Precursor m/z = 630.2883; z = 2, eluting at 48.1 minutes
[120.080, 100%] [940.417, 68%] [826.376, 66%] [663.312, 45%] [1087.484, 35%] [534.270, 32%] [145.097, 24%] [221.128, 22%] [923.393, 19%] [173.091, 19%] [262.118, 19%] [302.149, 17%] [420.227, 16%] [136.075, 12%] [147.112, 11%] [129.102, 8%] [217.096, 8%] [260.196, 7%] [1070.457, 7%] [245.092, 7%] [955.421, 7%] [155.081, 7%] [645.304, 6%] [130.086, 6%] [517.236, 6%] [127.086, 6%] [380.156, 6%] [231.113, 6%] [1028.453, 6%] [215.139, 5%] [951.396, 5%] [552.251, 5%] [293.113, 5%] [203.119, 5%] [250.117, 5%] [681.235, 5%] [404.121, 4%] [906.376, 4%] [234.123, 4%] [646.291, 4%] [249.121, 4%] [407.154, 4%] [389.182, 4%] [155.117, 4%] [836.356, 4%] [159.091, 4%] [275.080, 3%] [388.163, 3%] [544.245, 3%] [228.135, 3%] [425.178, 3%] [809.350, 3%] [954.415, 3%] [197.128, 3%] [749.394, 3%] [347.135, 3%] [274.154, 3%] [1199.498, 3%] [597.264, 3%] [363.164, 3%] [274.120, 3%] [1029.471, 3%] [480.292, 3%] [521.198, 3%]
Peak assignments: 120.080 = immonium F, 129.102 = y1-H2O, 130.086 = y1-NH3, 136.075 = immonium Y, 145.097 = a2, 147.112 = y1, 155.081 = b2-H2O, 173.091 = b2, 221.128 = TF-CO internal, 231.113 = TF-H2O internal, 234.123 = FN-CO internal, 249.121 = TF internal, 260.196 = y2, 262.118 = FN internal, 274.120 = C[+57.0215]L internal, 275.080 = NC[+57.0215] internal, 293.113 = YE internal, 302.149 = b3-H2O, 363.164 = TFN internal, 388.163 = NC[+57.0215]L internal, 404.121 = ENC[+57.0215] internal, 407.154 = NYE internal, 420.227 = y3, 425.178 = FNY internal, 521.198 = NYEN internal, 534.270 = y4, 544.245 = y8^2, 597.264 = b5, 645.304 = y5-H2O, 646.291 = y5-NH3, 663.312 = y5, 809.350 = y6-NH3, 826.376 = y6, 923.393 = y7-NH3, 940.417 = y7, 1070.457 = y8-NH3, 1087.484 = y8
Likeliest peptide: ATFNYENC[+57.0215]LK
Probability correct: 99%
PTMs: carbamidomethylation on C8 | Precursor mass error: -2.5 ppm | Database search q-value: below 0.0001 | Source protein: Sodium- and chloride-dependent transporter XTRP3 (SLC6A20, Q9NP91) | Species: Homo sapiens | Measured neutral mass: 1258.562 Da | Order taken from the database: A1-T2

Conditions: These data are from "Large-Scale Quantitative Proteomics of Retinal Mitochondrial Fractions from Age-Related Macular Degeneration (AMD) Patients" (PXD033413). The sample was taken from Homo sapiens. The sample: material: retinal pigment epithelium, organelle-enriched fraction; clinical group: early AMD (Minnesota Grading System stage 2). Cleaved with trypsin. The instrument used was Orbitrap Fusion Lumos.